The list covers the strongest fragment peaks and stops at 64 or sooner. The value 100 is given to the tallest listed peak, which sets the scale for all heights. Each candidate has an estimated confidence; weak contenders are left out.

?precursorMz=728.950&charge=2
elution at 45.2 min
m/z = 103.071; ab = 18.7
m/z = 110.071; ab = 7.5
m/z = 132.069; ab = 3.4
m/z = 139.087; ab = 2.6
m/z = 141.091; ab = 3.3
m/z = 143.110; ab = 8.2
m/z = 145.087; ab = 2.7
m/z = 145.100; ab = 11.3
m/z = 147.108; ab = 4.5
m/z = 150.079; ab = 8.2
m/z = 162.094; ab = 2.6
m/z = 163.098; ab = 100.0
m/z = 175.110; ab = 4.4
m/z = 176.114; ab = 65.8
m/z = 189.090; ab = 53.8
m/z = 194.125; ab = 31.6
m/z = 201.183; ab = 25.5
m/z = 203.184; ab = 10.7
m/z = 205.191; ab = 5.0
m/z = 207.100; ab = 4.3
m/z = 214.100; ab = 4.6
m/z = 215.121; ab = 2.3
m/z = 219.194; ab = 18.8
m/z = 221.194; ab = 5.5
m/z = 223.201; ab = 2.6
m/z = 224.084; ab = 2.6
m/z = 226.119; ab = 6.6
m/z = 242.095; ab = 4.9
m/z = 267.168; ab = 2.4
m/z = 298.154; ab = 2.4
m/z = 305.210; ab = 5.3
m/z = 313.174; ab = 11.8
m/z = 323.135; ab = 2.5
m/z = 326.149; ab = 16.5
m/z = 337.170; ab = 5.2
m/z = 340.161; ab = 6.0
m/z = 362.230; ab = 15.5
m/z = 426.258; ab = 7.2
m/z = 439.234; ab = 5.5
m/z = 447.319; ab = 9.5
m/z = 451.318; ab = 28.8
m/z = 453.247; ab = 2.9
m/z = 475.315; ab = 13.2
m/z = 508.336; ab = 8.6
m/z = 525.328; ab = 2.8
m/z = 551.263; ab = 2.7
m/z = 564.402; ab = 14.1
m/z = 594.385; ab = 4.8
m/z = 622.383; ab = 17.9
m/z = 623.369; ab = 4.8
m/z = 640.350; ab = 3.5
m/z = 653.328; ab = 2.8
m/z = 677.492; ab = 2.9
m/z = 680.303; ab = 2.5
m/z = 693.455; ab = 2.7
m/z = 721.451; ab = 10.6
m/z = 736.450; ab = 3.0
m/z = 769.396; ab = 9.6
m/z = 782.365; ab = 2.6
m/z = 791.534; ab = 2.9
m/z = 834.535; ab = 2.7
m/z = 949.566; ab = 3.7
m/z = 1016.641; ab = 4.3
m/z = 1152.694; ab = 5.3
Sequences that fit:
  (itraq8)-GLFVIDGK(itraq8) - 0.99
Mods: an iTRAQ 8-plex tag on the N-terminus and an iTRAQ 8-plex tag on K8; Elemental formula: C54[13C]14H113N15[15N]2O17; Calculated mass: 1455.8911 Da; Intensity explained: 20%; Bonds covered: 7 of 7; Precursor neutral mass: 1455.885 Da; Residues the ladder does not order: none
Assigned peaks: 305.21: intact tag, 362.23: b1, 447.32: a2, 451.32: y1, 475.32: b2, 508.34: y2, 594.39: a3, 622.38: b3, 623.37: y3, 693.46: a4, 721.45: b4, 736.45: y4, 834.54: b5, 949.57: b6

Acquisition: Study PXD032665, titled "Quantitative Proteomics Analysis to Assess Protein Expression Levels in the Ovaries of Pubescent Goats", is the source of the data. The sample material stems from Capra hircus. Sample details: strain: Anhui white goat; material: ovary; itraq mix: prepubertal and pubertal ovaries. Digested with trypsin. Measurements were performed with Q Exactive HF as the instrument.